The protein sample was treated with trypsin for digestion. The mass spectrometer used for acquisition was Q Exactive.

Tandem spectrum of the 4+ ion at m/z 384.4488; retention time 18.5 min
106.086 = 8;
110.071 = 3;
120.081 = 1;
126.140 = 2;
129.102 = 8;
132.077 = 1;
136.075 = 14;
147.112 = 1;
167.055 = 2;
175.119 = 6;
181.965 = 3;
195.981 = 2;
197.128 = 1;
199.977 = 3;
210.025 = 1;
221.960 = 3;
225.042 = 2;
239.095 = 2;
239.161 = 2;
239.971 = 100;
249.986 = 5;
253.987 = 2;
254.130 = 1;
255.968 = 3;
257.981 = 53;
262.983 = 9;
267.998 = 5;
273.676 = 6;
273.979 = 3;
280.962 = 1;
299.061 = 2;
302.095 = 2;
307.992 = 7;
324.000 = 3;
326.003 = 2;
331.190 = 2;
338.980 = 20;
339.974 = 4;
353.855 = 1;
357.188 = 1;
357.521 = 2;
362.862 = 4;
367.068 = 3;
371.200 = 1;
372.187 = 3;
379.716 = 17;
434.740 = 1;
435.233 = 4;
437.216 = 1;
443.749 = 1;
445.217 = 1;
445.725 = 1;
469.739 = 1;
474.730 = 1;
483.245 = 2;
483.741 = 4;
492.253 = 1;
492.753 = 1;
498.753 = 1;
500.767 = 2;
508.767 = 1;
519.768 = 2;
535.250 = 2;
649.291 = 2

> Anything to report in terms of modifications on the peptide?
Modifications to report: none.

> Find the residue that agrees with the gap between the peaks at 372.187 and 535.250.
gap=163.063; residue=tyrosine (Y); residue mass=163.063

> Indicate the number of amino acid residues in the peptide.
It contains 13 residues.

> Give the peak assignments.
175.119 = y1 | 273.676 = y4^2 | 331.190 = y5^2 | 379.716 = y6^2 | 443.749 = y7^2 | 500.767 = y8^2 | 372.187 = b4 | 535.250 = b5 | 649.291 = b6 | 371.200 = y6-NH3^2 | 434.740 = y7-H2O^2 | 435.233 = y7-NH3^2 | 492.253 = y8-NH3^2 | 136.075 = Imm-Y

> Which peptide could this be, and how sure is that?
KADGYNQPDSKRR (near certain)

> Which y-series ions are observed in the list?
y1, y4, y5, y6, y7 and y8.

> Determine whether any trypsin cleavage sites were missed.
Number missed: 3, directly after K1, K11 and R12.

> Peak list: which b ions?
b4, b5 and b6.